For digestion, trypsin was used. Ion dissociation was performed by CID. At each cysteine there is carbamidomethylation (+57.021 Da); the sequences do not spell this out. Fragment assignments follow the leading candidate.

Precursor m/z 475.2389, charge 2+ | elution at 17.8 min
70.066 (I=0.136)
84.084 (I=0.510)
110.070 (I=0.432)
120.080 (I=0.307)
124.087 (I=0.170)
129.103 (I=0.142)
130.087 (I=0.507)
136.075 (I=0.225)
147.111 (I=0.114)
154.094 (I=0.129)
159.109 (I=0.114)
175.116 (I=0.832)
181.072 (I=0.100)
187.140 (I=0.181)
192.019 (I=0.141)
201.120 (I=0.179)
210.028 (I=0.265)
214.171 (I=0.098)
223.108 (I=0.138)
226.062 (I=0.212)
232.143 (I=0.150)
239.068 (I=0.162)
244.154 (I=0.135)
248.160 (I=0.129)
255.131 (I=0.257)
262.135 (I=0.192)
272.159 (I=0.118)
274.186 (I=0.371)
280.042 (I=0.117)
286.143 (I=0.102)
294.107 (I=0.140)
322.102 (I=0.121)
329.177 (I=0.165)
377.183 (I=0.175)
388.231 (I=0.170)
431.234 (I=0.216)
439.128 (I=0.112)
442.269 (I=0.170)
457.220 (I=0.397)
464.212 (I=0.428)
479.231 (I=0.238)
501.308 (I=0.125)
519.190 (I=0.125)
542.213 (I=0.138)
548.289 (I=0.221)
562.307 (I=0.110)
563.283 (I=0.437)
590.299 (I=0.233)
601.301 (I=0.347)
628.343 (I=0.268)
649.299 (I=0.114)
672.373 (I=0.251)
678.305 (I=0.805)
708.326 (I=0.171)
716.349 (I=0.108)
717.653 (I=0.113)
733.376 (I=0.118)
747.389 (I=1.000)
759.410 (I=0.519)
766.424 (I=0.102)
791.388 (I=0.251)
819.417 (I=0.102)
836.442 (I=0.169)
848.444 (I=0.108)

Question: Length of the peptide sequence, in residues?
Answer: Number of residues: 9.

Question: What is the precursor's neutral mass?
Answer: 948.463 Da, obtained as 2 × (m/z − 1.00728).

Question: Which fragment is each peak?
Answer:
y1: 175.116
y3: 377.183
y4: 464.212
y5: 563.283
y6: 678.305
y7: 791.388
b3: 272.159

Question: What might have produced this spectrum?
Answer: GTIDVSSDR, probability 99%

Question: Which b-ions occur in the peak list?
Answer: b3.

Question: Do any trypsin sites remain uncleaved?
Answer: No missed sites.

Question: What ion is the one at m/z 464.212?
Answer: The ion at m/z 464.212 is y4, corresponding to the last 4 residues (SSDR), charge 1+.